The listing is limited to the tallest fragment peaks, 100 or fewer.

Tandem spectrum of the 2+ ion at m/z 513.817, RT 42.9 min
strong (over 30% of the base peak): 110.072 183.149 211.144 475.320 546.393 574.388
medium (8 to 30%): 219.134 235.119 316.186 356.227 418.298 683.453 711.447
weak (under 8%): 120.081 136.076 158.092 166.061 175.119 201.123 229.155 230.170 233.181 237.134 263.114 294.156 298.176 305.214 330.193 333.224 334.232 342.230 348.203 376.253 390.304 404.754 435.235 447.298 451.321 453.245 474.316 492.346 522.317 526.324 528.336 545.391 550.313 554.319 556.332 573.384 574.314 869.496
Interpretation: (+304.21)-LGVHPLS - 95%
Modifications: a TMTpro tag on the N-terminus
Chemical formula: C41[13C]7H80N10[15N]2O12
Cleavages seen: 5 of 6
Source protein: L-lactate dehydrogenase A chain (LDHA, P00338)
Residues: 178-184
Specificity: one end was not made by the enzyme
Annotation:
- imm(H), 110.07
- int PL-CO, 183.15
- y2-H2O, 201.12
- int PL, 211.14
- y2, 219.13
- int HP, 235.12
- int VH, 237.13
- int GVH, 294.16
- y3-H2O, 298.18
- cleaved tag, 305.21
- y3, 316.19
- int HPL, 348.20
- b4 2+, 356.23
- a1, 390.30
- b5 2+, 404.75
- b1, 418.30
- y4-H2O, 435.24
- y4, 453.25
- b2, 475.32
- a3, 546.39
- b3, 574.39
- a4, 683.45
- b4, 711.45

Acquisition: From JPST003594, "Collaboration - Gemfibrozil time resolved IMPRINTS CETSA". The sample comes from Homo sapiens. The sample: strain: PC3; fraction: 12. Enzyme: trypsin. These are HCD spectra acquired on Q Exactive.